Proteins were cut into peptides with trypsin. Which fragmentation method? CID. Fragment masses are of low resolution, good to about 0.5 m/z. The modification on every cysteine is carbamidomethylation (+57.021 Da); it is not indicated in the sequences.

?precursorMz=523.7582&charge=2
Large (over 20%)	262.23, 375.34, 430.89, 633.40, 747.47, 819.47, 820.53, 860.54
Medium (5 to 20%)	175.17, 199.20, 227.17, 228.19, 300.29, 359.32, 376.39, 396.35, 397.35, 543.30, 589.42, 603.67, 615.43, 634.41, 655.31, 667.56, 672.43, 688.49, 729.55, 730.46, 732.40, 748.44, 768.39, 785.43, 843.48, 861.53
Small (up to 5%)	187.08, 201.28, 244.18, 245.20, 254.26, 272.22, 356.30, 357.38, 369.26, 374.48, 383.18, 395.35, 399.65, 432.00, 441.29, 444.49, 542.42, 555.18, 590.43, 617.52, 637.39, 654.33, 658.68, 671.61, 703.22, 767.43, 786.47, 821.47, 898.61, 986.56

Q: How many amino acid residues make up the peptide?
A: A total of 9 residues.

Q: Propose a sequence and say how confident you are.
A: ADINEELSR (99%)

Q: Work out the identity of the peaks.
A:
  175.17 y1
  187.08 b2
  245.20 y2-NH3
  262.23 y2
  272.22 a3
  300.29 b3
  357.38 y3-H2O
  375.34 y3
  376.39 y3 iso1
  396.35 b4-H2O
  397.35 b4-NH3
  430.89 y7++
  543.30 b5
  615.43 y5-H2O
  633.40 y5
  634.41 y5 iso1
  654.33 b6-H2O
  655.31 b6-NH3
  672.43 b6
  730.46 y6-NH3
  747.47 y6
  748.44 y6 iso1
  767.43 b7-H2O
  768.39 b7-NH3
  785.43 b7
  786.47 b7 iso1
  843.48 y7-NH3
  860.54 y7
  861.53 y7 iso1

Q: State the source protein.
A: YicC family protein (B9G79_11030, A0A1Z3N9B0, Bdellovibrio bacteriovorus), residues 217 to 225; number of other genes with the same peptide: 1.